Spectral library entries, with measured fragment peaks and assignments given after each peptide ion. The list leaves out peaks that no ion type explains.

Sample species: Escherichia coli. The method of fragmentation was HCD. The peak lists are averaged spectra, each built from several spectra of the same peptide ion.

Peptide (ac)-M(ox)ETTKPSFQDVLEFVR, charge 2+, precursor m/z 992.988
101.071 15 imm. Q
102.055 7 imm. E
120.081 27 imm. F
175.118 31 y1+
421.255 18 y3+
460.218 8 int PSFQ
550.297 8 y4+
575.244 13 int PSFQD
663.382 9 y5+
762.448 35 y6+
877.475 15 y7+
1005.537 10 y8+
1152.606 7 y9+
1239.633 13 y10+
1319.670 7 y11-NH3+
1336.686 100 y11+
Match confidence: high, 85%
Other candidates: M(ox)ETTK(ac)PSFQDVLEFVR - very low, 10%

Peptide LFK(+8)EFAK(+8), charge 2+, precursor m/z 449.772
102.055 6 imm. E
120.081 100 imm. F
137.116 75 y1-H2O+
155.127 29 y1+
208.153 4 y2-H2O+
226.163 14 y2+
233.164 21 a2+
348.154 3 int EFA
373.232 20 y3+
484.263 16 y4-H2O+
502.274 19 y4+
560.295 3 int FK(+8)EF
620.373 3 y5-H2O+
638.383 21 y5+
785.451 11 y6+
Match confidence: very high, 99%